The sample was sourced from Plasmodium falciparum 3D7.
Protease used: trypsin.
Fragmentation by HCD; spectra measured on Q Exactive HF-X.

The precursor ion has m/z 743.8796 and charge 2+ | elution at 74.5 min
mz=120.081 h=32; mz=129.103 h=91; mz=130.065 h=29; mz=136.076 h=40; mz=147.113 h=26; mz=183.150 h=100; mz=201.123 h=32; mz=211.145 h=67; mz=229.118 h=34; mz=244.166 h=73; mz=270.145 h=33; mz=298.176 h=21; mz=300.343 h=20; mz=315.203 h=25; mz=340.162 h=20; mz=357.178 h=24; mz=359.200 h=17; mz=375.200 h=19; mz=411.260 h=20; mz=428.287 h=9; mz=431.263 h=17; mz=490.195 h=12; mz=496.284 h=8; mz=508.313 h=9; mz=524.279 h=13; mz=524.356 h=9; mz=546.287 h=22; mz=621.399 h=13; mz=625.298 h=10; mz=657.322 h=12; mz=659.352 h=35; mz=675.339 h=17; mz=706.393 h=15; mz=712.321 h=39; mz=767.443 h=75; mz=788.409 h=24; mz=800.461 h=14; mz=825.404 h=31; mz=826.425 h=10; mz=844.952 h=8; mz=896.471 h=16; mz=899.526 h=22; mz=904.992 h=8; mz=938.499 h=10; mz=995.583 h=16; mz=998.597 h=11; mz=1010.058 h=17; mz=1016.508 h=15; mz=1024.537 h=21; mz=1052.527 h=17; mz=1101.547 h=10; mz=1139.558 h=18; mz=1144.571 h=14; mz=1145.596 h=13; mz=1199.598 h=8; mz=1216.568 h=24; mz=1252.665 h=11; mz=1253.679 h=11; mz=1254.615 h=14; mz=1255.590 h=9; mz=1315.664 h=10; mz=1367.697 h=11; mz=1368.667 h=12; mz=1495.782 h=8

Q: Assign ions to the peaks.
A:
120.08: F immonium
129.10: y1-18
136.08: Y immonium
147.11: y1
270.15: b3-18
375.20: y3
625.30: y5
712.32: y6
825.40: y7
938.50: y8
1052.53: y9
1199.60: y10

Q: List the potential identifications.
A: SSLFNLISSYNNK - almost certain

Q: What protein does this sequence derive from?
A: Uncharacterized protein (PF3D7_1451000, Q8IKW6), residues 31 to 43.